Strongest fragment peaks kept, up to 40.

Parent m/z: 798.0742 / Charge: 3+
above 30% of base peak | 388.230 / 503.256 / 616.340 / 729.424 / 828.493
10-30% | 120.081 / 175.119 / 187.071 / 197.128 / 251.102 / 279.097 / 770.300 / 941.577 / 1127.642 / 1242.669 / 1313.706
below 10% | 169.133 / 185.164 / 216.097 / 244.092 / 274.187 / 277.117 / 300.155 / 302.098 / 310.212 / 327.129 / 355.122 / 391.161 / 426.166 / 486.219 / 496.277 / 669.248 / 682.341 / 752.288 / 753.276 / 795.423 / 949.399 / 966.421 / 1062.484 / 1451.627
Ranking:
1) DYFENTPVIADGELVLLDNVR - 99%
Formula: C107H166N26O36
Explained intensity: 94%
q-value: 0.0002
Protein: Phosphoglycerate kinase (pgk, A0A2K8U436)
Organism: Candidatus Thiodictyon
Observed mass: 2391.201 Da
Peak assignments:
y1+ 175.119
y2+ 274.187
y3+ 388.230
y4+ 503.256
y5+ 616.340
y6+ 729.424
y7+ 828.493
y8+ 941.577
y10+ 1127.642
y11+ 1242.669
y12+ 1313.706
b2+ 279.097
b3+ 426.166
b5+ 669.248
b6+ 770.300
b8+ 966.421
b13+ 1451.627
b6-H2O+ 752.288
b6-NH3+ 753.276
b8-NH3+ 949.399
b9-NH3+ 1062.484
a2+ 251.102
int(PV-CO) 169.133
int(AD) 187.071
int(PV) 197.128
int(NT) 216.097
int(EN) 244.092
int(FE) 277.117
int(IAD) 300.155
int(DGE) 302.098
int(PVI) 310.212
int(FEN) 391.161
int(PVIAD) 496.277
immonium F 120.081

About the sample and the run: The sample was prepared from Candidatus Thiodictyon syntrophicum str. Cad16. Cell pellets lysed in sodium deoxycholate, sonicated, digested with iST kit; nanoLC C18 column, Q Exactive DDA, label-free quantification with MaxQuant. Conditions of this sample: strain: Cad16T; genome: GCA_002813775.1; material: cells from in situ dialysis bag culture; medium: autotrophic Pfennig's medium II; setting: Lake Cadagno chemocline, in situ. Proteins were proteolysed with trypsin. The measurements used Q Exactive as the mass spectrometer and HCD for fragmentation.